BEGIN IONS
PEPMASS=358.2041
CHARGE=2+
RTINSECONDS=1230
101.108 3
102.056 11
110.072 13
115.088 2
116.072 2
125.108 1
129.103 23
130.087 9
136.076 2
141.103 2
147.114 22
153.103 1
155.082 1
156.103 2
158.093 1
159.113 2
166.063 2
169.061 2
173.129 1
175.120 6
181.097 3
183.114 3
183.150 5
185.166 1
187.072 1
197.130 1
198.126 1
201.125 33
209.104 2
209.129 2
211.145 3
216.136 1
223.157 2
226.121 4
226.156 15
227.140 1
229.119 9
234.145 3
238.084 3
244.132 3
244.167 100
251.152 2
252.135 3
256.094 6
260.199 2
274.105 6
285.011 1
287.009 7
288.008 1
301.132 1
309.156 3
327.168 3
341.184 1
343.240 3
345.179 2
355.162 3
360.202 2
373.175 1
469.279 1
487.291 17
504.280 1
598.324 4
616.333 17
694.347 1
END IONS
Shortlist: {"VEGSVPK": 0.99}
Mods: none
Matched intensity: 76%
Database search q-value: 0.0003
Source protein: Oleate-induced peroxisomal protein POX18 (CAALFM_C301420CA, Q5AJ84)
Organism: Candida albicans
Order taken from the database: G3-S4
Annotation: Imm-K at 101.108, Imm-E at 102.056, y1-H2O at 129.103, y1-NH3 at 130.087, y1 at 147.114, int EG-H2O at 169.061, int EG at 187.072, int VP at 197.130, a2 at 201.125, int GSV-H2O at 226.121, y2-H2O at 226.156, y2-NH3 at 227.140, b2 at 229.119, int GSV at 244.132, y2 at 244.167, int EGS-H2O at 256.094, int EGS at 274.105, int GSVP at 341.184, y3 at 343.240, a4 at 345.179, b4-H2O at 355.162, b4 at 373.175, y5-H2O at 469.279, y5 at 487.291, y6-H2O at 598.324, y6 at 616.333

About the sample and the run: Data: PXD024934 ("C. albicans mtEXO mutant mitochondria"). The sample was obtained from Candida albicans. Conditions of this sample: material: isolated mitochondria; extract: FASP trypsin digest. Proteolysis was carried out with trypsin. Recorded with HCD fragmentation (instrument: LTQ Orbitrap Elite).